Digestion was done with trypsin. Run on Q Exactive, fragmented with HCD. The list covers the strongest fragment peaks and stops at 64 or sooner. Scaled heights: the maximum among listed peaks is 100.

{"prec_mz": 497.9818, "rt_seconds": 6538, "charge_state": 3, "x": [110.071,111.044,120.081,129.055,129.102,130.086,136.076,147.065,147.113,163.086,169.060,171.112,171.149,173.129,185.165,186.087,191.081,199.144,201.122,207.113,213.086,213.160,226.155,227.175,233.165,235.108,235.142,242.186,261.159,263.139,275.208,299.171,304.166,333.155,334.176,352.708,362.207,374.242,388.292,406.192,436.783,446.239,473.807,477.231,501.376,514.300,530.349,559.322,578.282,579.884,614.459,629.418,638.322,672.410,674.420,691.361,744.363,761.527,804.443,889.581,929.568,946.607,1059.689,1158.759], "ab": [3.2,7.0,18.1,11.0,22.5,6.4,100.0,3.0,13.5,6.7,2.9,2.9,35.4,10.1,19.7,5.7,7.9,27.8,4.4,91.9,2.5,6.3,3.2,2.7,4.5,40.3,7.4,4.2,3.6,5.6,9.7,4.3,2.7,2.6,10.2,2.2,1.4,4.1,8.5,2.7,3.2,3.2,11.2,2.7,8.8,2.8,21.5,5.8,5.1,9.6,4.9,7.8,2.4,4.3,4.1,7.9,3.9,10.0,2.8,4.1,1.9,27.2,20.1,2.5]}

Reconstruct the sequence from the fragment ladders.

The precursor ion at m/z 497.9818 carries charge 3+, so its neutral mass is 1490.924 Da.

y ions in order from the C-terminus, measured from water plus a proton (19.018):
y1 147.113: +128.095 = K
y2 275.208: +128.095 = K
y3 388.292: +113.084 = L/I
y4 501.376: +113.084 = L/I
y5 614.459: +113.083 = L/I
y6 761.527: +147.068 = F
y7 889.581: +128.054 = Q
y8 946.607: +57.026 = G
y9 1059.689: +113.082 = L/I
y10 1158.759: +99.070 = V
Gap from the last y ion to MH+: 333.17 = residues left unassigned

b series, read from the N-terminus, beginning at a proton (1.007):
b2 235.108: +234.101 = a gap (could be A + Y, or F + S, or H + P, in either order)
b3 334.176: +99.068 = V

Together the steps give <gap 234.101>VVLGQFLLLKK, with each open stretch written as its mass. L is written for L/I.

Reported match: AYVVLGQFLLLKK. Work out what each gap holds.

- AY: calculated 234.100, observed 234.101
Whole peptide: calculated 1490.922 Da, measured 1490.924.

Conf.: 99%
Ion assignments: y1 (147.113) | y2 (275.208) | y3 (388.292) | y4 (501.376) | y5 (614.459) | y6 (761.527) | y7 (889.581) | y8 (946.607) | y8++ (473.807) | y9 (1059.689) | y9++ (530.349) | y10 (1158.759) | y10++ (579.884) | y11++ (629.418) | b2 (235.108) | b3 (334.176) | y1-H2O (129.102) | y1-NH3 (130.086) | y7-NH3++ (436.783) | a2 (207.113) | internal LG (171.112) | internal VV-CO (171.149) | internal VL-CO (185.165) | internal GQ (186.087) | internal VV (199.144) | internal VL (213.160) | internal LL (227.175) | internal FL-CO (233.165) | internal YV-CO (235.142) | internal LK (242.186) | internal FL (261.159) | internal YV (263.139) | internal LGQ (299.171) | internal GQF (333.155) | internal YVV (362.207) | internal FLL (374.242) | internal LGQF (446.239) | F immonium (120.081) | Y immonium (136.076)